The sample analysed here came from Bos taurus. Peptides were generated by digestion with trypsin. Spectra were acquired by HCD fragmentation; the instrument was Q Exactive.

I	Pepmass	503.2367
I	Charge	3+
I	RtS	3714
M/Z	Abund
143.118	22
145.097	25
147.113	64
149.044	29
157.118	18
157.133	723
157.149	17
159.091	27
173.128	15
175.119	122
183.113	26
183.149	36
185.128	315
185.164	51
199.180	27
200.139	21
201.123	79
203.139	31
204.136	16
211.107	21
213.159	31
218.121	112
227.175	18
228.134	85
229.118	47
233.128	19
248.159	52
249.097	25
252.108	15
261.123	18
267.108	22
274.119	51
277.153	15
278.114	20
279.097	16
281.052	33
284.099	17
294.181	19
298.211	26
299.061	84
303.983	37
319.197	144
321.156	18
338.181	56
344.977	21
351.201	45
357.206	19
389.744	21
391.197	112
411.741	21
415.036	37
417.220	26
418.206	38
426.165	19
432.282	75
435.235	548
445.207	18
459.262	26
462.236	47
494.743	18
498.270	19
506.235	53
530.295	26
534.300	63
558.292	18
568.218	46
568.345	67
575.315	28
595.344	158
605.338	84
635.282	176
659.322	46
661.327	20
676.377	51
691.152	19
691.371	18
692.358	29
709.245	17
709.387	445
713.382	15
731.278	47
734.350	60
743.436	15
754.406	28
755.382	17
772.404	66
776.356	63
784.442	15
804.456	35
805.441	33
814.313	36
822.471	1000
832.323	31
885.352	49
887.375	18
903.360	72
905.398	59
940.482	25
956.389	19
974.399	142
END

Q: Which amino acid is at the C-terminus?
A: Arginine [R].

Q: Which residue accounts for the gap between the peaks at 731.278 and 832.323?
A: The residue mass of threonine (T) is 101.048, which matches the gap of 101.045.

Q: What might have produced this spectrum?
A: {"DWEHYTAAVPYR": "very strong"}

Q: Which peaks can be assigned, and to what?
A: 175.119 = y1 | 338.181 = y2 | 435.235 = y3 | 218.121 = y3++ | 534.300 = y4 | 605.338 = y5 | 676.377 = y6 | 940.482 = y8 | 568.218 = b4 | 731.278 = b5 | 832.323 = b6 | 903.360 = b7 | 974.399 = b8 | 321.156 = y2-NH3 | 418.206 = y3-NH3 | 462.236 = y8-NH3++ | 284.099 = b2-H2O | 814.313 = b6-H2O | 885.352 = b7-H2O | 956.389 = b8-H2O | 274.119 = a2 | 159.091 = imm(W)
Apparently also in the isolation window: AILNYIATK (2+), giving 147.113 = y1 | 185.128 = b2 | 248.159 = y2 | 298.211 = b3 | 319.197 = y3 | 432.282 = y4 | 575.315 = b5 | 595.344 = y5 | 709.387 = y6 | 822.471 = y7